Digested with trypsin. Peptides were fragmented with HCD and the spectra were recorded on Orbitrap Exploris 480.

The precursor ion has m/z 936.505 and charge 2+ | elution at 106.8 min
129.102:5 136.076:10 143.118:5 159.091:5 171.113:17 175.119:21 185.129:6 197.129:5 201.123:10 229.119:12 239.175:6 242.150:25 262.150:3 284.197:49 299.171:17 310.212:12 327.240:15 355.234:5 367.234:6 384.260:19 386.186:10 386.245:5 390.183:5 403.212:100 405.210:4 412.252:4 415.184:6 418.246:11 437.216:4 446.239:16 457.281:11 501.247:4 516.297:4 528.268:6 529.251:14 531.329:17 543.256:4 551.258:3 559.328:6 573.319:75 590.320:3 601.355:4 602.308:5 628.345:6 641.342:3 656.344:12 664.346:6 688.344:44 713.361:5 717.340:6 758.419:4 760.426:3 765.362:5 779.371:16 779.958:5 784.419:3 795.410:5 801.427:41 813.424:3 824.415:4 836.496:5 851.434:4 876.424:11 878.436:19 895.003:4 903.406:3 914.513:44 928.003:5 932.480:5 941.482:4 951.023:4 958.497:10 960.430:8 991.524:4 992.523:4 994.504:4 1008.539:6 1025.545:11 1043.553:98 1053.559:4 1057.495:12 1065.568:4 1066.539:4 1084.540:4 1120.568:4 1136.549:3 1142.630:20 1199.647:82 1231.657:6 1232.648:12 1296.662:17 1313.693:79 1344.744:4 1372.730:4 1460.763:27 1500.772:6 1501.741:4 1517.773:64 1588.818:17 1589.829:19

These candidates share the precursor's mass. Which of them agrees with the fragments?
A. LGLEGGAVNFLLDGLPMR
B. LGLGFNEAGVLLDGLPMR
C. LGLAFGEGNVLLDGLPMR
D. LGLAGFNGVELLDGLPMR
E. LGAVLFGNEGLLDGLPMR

D
The counts of b and y ions that match are 11 for A, 11 for B, 15 for C, 20 for D and 10 for E.

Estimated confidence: very strong, 99%
Peak annotations:
143.118 → a2
171.113 → b2
175.119 → y1
185.129 → LA internal
201.123 → VE-CO internal
229.119 → VE internal
242.150 → GLA internal
284.197 → b3
299.171 → GLAG internal
327.240 → a4
355.234 → b4
384.260 → a5
386.186 → y3-NH3
403.212 → y3
412.252 → b5
516.297 → y4
531.329 → a6
559.328 → b6
573.319 → y5
656.344 → b7-NH3
688.344 → y6
713.361 → b8-NH3
801.427 → y7
914.513 → y8
928.003 → p-NH3++
941.482 → b10-NH3
958.497 → b10
1025.545 → y9-H2O
1043.553 → y9
1142.630 → y10
1199.647 → y11
1296.662 → y12-NH3
1313.693 → y12
1460.763 → y13
1517.773 → y14
1588.818 → y15
1589.829 → y15 isotope